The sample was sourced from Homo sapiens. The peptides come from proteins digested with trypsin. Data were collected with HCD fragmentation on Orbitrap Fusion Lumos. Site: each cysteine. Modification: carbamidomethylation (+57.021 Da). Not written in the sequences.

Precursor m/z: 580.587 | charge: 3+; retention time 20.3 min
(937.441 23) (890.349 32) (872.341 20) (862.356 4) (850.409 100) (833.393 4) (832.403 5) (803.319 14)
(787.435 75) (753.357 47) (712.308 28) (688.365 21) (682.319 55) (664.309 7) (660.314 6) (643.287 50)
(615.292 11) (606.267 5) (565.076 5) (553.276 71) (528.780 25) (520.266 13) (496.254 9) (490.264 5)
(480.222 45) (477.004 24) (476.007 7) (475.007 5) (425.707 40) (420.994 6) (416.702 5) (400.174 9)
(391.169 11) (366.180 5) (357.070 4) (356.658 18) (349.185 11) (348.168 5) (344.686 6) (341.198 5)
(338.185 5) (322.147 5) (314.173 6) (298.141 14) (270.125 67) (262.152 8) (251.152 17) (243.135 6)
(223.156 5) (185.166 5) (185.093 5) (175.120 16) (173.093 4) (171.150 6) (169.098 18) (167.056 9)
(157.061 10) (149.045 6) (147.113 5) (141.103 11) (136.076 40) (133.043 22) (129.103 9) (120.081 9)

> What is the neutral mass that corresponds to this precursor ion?
Multiplying (m/z − 1.00728) by 3 gives a neutral mass of 1738.739 Da.

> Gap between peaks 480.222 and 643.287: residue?
The step is 163.065; tyrosine (Y) has residue mass 163.063 and matches it.

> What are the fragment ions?
y1 at 175.120 | y2 at 262.152 | y3 at 349.185 | y4 at 496.254 | y5 at 553.276 | y6 at 682.319 | y7 at 753.357 | y8 at 850.409 | y8^2 at 425.707 | y9 at 937.441 | b2 at 251.152 | b3 at 366.180 | b5 at 480.222 | b6 at 643.287 | b6^2 at 322.147 | b7 at 803.319 | b8 at 890.349 | y6-H2O at 664.309 | y8-H2O at 832.403 | y8-H2O^2 at 416.702 | b3-H2O at 348.168 | b8-H2O at 872.341 | a2 at 223.156 | a3 at 338.185 | a6 at 615.292 | a8 at 862.356 | PA-CO internal at 141.103 | PA internal at 169.098 | SP internal at 185.093 | PAE internal at 298.141 | immonium F at 120.081 | immonium C(cam) at 133.043 | immonium Y at 136.076

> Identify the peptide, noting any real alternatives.
HLDGGYCSPAEGFSSR [99%]

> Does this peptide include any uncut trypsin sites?
Missed cleavages: none.

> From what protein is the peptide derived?
Histone-lysine N-methyltransferase SETD5 (SETD5, Q9C0A6), residues 1013 to 1028.